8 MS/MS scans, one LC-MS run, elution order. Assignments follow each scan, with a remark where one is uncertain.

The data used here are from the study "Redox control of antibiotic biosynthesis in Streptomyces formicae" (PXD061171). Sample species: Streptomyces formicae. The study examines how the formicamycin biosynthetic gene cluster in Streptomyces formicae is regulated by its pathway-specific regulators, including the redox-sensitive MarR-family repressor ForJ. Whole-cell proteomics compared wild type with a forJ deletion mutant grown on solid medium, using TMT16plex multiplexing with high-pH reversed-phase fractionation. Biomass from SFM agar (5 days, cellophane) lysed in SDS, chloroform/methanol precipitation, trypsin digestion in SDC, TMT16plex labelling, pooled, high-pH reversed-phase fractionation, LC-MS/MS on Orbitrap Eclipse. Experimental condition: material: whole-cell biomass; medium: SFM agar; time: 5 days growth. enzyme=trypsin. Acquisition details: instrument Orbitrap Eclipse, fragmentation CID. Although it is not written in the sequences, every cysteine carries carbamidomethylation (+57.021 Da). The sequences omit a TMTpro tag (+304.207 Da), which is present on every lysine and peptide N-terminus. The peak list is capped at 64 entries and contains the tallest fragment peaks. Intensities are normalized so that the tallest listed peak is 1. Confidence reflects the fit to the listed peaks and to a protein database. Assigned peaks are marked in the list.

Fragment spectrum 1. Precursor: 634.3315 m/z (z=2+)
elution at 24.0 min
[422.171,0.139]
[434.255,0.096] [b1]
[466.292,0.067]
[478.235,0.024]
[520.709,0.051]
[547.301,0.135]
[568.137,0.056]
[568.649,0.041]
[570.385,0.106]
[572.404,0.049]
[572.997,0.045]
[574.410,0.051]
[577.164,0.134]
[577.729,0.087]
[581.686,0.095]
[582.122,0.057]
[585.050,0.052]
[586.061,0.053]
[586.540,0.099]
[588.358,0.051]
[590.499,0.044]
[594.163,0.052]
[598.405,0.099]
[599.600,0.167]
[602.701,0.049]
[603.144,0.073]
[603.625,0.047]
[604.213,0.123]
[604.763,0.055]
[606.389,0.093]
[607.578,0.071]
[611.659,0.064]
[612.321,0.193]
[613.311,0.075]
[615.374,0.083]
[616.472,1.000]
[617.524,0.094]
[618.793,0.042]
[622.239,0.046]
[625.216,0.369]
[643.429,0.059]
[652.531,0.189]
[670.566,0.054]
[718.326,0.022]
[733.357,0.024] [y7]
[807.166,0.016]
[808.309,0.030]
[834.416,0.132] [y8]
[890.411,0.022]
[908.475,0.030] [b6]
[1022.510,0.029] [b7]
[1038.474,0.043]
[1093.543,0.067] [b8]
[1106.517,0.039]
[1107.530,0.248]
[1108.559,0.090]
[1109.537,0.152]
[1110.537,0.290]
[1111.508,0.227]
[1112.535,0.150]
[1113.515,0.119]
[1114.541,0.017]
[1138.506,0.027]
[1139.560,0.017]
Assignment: ETASNTNAR 0.85

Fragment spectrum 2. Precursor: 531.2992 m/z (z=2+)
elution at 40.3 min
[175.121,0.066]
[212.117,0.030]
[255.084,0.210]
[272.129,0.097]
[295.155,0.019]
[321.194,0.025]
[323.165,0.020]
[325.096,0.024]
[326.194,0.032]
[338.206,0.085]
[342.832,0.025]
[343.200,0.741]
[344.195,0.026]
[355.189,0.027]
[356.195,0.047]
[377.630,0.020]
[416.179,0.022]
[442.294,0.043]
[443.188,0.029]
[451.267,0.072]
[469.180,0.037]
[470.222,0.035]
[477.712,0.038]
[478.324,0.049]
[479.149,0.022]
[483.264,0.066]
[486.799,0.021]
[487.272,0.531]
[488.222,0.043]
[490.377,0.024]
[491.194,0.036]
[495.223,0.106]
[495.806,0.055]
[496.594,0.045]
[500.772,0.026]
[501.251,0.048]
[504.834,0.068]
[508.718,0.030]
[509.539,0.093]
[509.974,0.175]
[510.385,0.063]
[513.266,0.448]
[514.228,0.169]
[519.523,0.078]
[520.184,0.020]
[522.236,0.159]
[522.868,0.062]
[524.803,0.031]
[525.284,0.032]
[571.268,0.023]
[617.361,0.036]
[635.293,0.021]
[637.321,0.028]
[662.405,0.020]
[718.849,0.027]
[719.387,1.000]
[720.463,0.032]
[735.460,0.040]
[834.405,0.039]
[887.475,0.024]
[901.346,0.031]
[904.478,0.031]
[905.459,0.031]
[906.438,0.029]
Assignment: no peptide assigned

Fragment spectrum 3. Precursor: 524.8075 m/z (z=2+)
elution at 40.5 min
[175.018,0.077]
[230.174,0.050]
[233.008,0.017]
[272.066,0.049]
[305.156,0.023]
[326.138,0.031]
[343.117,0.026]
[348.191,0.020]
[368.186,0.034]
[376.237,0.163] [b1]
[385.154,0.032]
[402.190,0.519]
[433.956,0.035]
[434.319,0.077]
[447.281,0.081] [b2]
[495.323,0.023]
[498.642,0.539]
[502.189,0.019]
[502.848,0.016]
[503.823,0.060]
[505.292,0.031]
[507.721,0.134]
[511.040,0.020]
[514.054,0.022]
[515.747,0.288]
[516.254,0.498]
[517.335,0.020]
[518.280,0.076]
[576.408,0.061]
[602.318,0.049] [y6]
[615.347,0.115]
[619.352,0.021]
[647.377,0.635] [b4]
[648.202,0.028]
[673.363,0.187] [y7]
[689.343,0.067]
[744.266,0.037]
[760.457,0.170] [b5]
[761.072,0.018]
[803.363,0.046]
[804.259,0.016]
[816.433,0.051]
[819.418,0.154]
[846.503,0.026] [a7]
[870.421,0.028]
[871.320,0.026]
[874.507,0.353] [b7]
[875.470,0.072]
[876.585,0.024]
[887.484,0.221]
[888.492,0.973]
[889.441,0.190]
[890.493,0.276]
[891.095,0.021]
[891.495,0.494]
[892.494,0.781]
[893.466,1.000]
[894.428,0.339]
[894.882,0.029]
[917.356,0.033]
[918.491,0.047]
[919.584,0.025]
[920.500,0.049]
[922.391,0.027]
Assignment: AAEAIGGR 0.75

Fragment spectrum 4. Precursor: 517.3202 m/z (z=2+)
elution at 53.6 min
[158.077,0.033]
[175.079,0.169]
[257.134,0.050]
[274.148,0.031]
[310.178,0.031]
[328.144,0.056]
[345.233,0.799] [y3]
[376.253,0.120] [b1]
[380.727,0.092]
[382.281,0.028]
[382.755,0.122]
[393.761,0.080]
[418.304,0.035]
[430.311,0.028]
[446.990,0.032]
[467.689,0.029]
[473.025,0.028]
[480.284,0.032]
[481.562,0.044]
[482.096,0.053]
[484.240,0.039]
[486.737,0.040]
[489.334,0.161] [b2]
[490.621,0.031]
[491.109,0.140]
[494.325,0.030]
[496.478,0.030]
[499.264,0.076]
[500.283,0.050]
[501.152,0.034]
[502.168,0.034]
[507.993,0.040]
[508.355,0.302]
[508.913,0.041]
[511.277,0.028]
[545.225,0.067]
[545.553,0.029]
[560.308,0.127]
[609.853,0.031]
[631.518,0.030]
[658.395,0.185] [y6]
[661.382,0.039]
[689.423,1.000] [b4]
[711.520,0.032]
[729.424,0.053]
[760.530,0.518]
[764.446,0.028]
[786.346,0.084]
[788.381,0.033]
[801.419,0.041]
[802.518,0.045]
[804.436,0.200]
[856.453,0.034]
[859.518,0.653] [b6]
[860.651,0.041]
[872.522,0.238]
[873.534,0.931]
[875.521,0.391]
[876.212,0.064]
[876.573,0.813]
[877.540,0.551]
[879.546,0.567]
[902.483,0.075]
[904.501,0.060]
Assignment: ALAEAVR 0.35

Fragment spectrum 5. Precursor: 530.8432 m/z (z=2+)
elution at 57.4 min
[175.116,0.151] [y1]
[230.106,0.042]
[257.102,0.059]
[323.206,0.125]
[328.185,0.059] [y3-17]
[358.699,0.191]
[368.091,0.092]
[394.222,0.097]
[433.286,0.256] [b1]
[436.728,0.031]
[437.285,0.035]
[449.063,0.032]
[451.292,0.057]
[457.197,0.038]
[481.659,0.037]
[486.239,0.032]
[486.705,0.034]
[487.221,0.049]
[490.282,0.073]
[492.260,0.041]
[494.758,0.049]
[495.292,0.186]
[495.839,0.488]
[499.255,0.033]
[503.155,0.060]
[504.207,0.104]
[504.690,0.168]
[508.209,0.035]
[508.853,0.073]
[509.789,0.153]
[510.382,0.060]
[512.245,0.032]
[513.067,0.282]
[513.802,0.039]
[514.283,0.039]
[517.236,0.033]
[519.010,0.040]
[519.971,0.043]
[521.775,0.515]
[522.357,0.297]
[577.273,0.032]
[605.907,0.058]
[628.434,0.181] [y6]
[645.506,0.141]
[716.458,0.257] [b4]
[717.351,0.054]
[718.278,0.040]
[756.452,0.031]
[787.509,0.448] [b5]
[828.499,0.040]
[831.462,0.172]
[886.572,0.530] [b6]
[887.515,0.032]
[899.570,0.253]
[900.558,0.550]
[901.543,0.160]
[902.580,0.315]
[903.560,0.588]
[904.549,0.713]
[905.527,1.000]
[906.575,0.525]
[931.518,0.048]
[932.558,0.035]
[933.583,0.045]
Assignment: QVLAAVR 0.50

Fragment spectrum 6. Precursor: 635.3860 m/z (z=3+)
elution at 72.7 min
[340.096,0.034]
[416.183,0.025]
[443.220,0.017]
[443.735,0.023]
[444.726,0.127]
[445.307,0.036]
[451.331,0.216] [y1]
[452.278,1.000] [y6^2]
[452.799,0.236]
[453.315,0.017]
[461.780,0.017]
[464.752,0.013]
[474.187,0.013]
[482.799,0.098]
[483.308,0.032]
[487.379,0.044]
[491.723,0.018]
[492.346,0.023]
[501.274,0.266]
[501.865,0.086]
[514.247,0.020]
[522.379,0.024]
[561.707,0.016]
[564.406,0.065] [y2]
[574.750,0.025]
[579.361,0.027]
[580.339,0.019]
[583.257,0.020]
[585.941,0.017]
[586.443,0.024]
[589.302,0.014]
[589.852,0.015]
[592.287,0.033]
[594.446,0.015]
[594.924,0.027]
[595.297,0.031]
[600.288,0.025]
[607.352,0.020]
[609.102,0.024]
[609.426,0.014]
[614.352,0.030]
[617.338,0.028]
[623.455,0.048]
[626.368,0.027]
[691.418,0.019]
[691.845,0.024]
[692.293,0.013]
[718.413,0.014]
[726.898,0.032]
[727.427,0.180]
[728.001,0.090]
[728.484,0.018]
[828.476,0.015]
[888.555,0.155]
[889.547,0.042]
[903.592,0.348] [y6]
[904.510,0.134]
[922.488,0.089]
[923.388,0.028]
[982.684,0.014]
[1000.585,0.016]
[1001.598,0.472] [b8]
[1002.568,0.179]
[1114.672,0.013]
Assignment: LVAEGGGIPGGQLK 0.30

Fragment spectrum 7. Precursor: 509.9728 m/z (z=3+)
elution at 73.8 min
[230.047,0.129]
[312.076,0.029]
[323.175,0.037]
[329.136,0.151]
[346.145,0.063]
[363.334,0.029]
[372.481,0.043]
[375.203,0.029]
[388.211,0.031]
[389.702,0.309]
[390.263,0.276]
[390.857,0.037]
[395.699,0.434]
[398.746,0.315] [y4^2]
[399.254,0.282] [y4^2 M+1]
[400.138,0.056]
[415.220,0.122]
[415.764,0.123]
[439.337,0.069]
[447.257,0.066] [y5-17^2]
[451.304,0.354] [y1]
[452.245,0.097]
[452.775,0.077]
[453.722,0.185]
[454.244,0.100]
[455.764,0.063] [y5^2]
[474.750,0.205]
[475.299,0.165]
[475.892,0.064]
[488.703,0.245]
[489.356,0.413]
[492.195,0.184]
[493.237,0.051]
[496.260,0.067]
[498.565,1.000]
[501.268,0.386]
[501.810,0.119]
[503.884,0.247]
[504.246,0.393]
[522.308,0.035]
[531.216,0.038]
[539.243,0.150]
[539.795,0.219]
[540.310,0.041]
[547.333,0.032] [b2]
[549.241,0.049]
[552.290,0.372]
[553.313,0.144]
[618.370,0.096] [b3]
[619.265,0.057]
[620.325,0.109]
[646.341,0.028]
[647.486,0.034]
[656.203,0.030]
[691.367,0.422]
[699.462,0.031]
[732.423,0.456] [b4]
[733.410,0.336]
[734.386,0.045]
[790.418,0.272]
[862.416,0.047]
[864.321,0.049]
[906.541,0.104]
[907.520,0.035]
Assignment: EIANPFTK 0.75

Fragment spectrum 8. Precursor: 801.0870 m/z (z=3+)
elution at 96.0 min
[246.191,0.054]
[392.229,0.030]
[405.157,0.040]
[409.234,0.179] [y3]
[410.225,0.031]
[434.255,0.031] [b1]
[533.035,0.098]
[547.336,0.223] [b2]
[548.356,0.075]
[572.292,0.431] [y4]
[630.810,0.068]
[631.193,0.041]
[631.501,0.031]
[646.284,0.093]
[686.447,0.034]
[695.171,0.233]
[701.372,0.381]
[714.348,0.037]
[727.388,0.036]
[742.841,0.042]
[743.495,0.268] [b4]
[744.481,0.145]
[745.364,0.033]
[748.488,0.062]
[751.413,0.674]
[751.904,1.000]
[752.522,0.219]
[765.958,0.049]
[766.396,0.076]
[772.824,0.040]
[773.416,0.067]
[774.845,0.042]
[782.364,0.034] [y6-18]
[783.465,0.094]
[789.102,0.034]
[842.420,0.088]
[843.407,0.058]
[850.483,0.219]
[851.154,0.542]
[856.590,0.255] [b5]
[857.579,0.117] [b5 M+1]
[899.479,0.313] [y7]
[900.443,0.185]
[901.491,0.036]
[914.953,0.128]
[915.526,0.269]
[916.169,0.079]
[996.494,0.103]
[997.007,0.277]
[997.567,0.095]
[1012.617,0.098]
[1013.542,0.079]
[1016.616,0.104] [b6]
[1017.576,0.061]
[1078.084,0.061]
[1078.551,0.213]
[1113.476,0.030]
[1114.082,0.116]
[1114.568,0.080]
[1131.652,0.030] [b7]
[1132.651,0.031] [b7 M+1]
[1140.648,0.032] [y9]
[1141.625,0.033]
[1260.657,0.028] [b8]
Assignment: EIPVICDEQLVVEYYAR picked at isotope +1 0.90